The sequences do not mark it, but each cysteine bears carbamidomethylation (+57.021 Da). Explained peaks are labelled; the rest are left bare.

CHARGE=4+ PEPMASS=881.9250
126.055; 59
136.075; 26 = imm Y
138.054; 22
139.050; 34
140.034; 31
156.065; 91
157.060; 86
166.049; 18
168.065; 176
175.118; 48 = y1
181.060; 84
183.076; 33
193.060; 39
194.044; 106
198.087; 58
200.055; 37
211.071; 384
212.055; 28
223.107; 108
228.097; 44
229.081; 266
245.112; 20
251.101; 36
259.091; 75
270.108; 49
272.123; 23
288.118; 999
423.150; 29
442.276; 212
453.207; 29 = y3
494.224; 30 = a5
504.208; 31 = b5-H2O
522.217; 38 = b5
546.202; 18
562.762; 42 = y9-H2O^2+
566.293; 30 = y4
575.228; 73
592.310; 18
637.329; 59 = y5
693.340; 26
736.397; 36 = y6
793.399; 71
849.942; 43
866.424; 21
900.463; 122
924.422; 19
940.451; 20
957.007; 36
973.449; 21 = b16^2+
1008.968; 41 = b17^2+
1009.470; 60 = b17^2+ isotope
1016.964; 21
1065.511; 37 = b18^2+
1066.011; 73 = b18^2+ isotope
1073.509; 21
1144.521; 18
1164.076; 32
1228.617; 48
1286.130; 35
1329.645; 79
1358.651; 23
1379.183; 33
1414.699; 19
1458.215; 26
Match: DSAFTPAHWWLYSHFVALPVGWGM(diox)VAIYDR - 20%; DSAFTPAHWWLYSHFVALPVGW(diox)GMVAIYDR - 15%; something unlisted - 65%
The site of the modification is ambiguous.

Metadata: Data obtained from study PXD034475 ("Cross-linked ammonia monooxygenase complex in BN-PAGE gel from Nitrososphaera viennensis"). The biological source of the sample is Nitrososphaera viennensis EN76. Recorded for this sample: strain: EN76; material: membrane protein complex (ammonia monooxygenase band); treatment: DSSO cross-linking; medium: freshwater medium with ammonium chloride and pyruvate, continuous culture; extract: DDM membrane extract, BN-PAGE band 7. The digest was prepared with trypsin. Which instrument and fragmentation? Q Exactive HF and HCD.